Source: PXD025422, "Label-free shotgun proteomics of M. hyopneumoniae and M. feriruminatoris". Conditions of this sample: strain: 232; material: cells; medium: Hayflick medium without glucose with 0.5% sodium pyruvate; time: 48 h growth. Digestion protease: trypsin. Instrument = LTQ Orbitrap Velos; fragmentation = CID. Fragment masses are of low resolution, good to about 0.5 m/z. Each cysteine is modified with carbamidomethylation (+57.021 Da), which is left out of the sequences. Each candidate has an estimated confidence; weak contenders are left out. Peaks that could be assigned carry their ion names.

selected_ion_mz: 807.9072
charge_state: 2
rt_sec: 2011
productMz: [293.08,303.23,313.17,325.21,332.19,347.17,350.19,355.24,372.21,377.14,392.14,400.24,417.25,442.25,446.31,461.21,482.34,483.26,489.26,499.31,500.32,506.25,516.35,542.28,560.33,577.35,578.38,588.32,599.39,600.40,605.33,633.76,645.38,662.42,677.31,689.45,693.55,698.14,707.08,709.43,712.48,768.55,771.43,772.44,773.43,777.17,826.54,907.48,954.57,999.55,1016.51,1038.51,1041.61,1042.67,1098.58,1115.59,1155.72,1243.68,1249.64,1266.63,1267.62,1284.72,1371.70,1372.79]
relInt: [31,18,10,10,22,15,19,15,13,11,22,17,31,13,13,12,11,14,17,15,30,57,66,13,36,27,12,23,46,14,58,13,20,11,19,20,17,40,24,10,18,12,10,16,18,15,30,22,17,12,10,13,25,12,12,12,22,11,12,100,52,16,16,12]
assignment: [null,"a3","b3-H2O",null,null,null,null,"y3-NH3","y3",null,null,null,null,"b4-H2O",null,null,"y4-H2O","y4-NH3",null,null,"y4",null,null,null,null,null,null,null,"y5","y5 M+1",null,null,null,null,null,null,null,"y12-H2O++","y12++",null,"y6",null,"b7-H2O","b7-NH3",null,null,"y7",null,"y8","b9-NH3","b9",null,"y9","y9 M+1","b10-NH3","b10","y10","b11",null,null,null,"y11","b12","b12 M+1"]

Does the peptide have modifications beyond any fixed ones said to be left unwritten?
No, none.

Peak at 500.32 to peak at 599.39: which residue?
A difference of 99.07 is observed; it matches valine (V), residue mass 99.07.

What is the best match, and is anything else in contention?
TTQENSQNLVQQPK
Posterior probability: 99%
Alternative assignments: none

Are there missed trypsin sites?
Zero.

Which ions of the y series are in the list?
y3, y4, y5, y6, y7, y8, y9, y10, y11 and y12.

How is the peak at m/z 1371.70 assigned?
You are looking at b12 at m/z 1371.70, which corresponds to the first 12 residues (TTQENSQNLVQQ), charge 1+.

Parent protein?
P95 outer membrane protein (P95, Q601C2, Mesomycoplasma hyopneumoniae), residues 888 to 901.